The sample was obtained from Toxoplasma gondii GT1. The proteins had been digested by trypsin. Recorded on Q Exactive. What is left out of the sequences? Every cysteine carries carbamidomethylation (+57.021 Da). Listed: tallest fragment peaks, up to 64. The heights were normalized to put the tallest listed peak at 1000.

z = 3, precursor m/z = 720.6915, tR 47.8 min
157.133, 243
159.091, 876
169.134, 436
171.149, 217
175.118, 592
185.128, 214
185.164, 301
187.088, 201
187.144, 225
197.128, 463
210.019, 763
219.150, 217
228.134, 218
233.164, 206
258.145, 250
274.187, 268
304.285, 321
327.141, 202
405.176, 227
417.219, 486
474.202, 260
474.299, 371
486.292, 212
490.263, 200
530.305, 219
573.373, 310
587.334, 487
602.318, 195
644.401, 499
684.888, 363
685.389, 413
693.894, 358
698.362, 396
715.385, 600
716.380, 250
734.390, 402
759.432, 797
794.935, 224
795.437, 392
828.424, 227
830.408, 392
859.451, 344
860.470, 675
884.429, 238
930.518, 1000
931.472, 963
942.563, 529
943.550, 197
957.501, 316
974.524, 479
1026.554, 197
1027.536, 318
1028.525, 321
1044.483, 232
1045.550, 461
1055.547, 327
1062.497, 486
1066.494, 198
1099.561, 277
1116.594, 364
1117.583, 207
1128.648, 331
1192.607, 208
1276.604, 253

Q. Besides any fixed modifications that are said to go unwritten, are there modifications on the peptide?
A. None.

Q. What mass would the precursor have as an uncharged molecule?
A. First m/z − 1.00728, then × 3: 2159.053 Da.

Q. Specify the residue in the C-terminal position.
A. Residue: arginine (R).

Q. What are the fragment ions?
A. y1 175.118, y2 274.187, y4 474.299, y5 573.373, y6 644.401, y7 759.432, y8 860.470, y9 974.524, y10 1045.550, y11 1116.594, y16++ 859.451, b8 698.362, b9 884.429, b10 1044.483, y9-NH3 957.501, y10-H2O 1027.536, y10-NH3 1028.525, y11-NH3 1099.561, imm. W 159.091

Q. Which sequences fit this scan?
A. WGGAAIAAWCAANTDAVTVVR (prob. 0.99)

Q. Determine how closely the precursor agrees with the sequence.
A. From the calculated m/z, 720.6933, an error of -2.6 ppm follows.